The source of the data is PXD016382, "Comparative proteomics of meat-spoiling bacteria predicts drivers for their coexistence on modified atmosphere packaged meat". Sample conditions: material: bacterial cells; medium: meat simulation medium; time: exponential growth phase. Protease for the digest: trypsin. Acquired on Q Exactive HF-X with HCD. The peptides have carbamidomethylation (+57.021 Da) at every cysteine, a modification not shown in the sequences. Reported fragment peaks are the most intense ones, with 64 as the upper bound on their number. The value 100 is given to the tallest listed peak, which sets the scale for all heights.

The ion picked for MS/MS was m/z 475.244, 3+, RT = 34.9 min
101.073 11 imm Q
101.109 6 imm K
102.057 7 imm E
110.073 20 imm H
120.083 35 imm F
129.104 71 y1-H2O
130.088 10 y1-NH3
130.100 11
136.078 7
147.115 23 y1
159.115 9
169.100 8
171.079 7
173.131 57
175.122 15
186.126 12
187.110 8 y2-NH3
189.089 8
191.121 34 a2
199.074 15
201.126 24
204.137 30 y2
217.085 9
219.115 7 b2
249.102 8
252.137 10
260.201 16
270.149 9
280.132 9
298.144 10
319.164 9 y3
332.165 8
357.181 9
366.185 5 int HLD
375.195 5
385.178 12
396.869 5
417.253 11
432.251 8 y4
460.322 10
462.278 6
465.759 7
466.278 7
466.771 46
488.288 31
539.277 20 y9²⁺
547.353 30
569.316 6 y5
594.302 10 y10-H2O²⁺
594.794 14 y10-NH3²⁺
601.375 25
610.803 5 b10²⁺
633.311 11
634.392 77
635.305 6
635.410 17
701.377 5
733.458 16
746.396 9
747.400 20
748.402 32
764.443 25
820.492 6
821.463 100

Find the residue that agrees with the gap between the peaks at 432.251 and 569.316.
The match is histidine (H): gap 137.065, residue mass 137.059.

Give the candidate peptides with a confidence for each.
{"AFQHEIEHLDGK": "almost certain"}
Probable co-eluting peptide: KGYLAIER [z=2] - 175.122 -> y1, 186.126 -> b2, 417.253 -> y3, 462.278 -> b4, 488.288 -> y4, 601.375 -> y5, 764.443 -> y6, 821.463 -> y7